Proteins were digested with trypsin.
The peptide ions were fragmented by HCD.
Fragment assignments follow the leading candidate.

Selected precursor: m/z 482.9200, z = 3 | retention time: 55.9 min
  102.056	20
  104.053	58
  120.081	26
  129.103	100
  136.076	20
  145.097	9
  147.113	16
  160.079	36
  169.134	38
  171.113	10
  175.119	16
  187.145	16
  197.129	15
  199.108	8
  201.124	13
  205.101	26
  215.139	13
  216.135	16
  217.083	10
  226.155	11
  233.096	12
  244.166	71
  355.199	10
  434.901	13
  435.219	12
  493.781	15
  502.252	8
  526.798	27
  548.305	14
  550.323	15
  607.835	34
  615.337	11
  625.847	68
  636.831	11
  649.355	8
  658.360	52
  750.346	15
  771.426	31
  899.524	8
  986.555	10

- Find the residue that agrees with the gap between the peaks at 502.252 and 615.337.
  Taking the difference yields 113.085, in agreement with leucine or isoleucine (L/I), residue mass 113.084.

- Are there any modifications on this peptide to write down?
  No, none.

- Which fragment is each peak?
  147.113 y1, 244.166 y2, 502.252 y4, 615.337 y5, 771.426 y7, 899.524 y8, 986.555 y9, 493.781 y9²⁺, 550.323 y10²⁺, 607.835 y11²⁺, 658.360 y12²⁺, 233.096 b2, 129.103 y1-H2O, 226.155 y2-H2O, 355.199 y3-H2O, 649.355 y12-H2O²⁺, 205.101 a2, 201.124 internal-LS, 216.135 internal-SK, 217.083 internal-TD, 102.056 imm(E), 104.053 imm(M)

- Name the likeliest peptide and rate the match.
  MTDLSKGVIEEPK, 0.99

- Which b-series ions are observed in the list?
  b2.

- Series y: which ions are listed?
  y1, y2, y4, y5, y7, y8, y9, y10, y11 and y12.

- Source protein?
  Glucose-induced degradation protein 8 homolog (GID8, Q9NWU2), residues 216 to 228.

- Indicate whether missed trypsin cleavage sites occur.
  missed=1; after K6.